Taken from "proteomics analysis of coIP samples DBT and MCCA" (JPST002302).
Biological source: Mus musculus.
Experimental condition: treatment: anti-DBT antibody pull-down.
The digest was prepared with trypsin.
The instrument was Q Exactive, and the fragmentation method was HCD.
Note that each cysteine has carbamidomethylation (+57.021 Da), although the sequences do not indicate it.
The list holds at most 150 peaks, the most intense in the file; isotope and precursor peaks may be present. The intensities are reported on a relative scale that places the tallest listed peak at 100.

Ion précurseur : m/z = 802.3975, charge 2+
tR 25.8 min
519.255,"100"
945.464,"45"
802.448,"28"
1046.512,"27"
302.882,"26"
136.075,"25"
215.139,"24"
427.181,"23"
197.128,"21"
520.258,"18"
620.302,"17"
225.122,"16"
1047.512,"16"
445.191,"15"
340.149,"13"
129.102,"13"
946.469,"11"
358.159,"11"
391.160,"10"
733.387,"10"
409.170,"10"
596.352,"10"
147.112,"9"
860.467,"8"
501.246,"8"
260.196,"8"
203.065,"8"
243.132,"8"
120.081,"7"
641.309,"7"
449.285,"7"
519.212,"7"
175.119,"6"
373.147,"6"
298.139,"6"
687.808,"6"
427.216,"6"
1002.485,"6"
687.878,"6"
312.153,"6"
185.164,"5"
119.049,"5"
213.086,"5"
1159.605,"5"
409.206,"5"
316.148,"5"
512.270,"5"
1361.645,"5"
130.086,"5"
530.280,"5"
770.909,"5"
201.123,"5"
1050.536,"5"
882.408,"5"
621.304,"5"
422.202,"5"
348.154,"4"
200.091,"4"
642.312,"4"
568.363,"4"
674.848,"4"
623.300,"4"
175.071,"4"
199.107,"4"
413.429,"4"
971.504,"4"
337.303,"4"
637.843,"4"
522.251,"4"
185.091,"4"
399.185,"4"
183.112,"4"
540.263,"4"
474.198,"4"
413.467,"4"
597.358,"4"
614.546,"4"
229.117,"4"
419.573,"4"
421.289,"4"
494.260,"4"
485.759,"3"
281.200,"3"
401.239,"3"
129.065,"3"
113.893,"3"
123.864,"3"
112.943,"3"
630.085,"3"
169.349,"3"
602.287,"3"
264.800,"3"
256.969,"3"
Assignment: ELDSITPDITPGW[Dioxidation]K
Match confidence: 0.90
Calculated monoisotopic mass: 1602.7777 Da; Mass error: +1.7 ppm; Matched intensity: 60%; Cleavages seen: 10 of 13; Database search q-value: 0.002; Organism: Mus musculus; Residues the ladder does not order: E1-L2, P7-D8, G12-W13
Fragment assignments: y1-H2O 129.102 | y1-NH3 130.086 | y1 147.112 | internal DS-CO 175.071 | internal SI-H2O 183.112 | internal PD-CO 185.091 | internal TP 199.107 | internal SI 201.123 | internal DS 203.065 | internal PD 213.086 | a2 215.139 | b2-H2O 225.122 | internal LD 229.117 | b2 243.132 | internal LDS-H2O 298.139 | internal LDS 316.148 | b3-H2O 340.149 | y2-NH3 348.154 | b3 358.159 | internal PGW[Dioxidation] 373.147 | y3 422.202 | b4-H2O 427.181 | internal ITPD 427.216 | b4 445.191 | internal TPGW[Dioxidation] 474.198 | y4-H2O 501.246 | y4 519.255 | y4 M+1 520.258 | b5-H2O 540.263 | y5-H2O 602.287 | y5 620.302 | y5 M+1 621.304 | b6-H2O 641.309 | b6-H2O M+1 642.312 | y6 733.387 | y8 945.464 | y8 M+1 946.469 | y9 1046.512 | y9 M+1 1047.512 | y10 1159.605 | y12 1361.645